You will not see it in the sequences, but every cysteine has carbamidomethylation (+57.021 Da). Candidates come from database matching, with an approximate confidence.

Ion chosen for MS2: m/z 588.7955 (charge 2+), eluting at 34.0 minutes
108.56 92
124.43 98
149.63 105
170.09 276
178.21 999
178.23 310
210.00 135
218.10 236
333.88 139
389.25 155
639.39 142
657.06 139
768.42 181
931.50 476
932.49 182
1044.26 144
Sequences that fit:
- NMYELHK[GG]K	likely
- NMYELHKK[GG]	long shot
Too few site-determining ions to place the modification firmly.
From protein: Eukaryotic translation initiation factor 3 subunit F (EIF3F, O00303)
Fragment annotation for the first candidate: 931.50 -> y6, 218.10 -> a2, 768.42 -> y5, 389.25 -> y2, 639.39 -> y4

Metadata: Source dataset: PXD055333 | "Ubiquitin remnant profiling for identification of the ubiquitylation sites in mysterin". Organism: Homo sapiens. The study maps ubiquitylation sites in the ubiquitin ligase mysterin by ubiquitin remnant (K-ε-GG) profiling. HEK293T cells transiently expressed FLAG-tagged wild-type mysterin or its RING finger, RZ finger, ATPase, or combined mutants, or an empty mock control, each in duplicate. The sample: strain: HEK293T; material: cells; genotype: mysterin RING finger mutant (H4014N) overexpression; extract: K-ε-GG ubiquitin remnant peptide enrichment. Enzyme used for proteolysis: trypsin. Spectra from Orbitrap Fusion Lumos, fragmentation method HCD.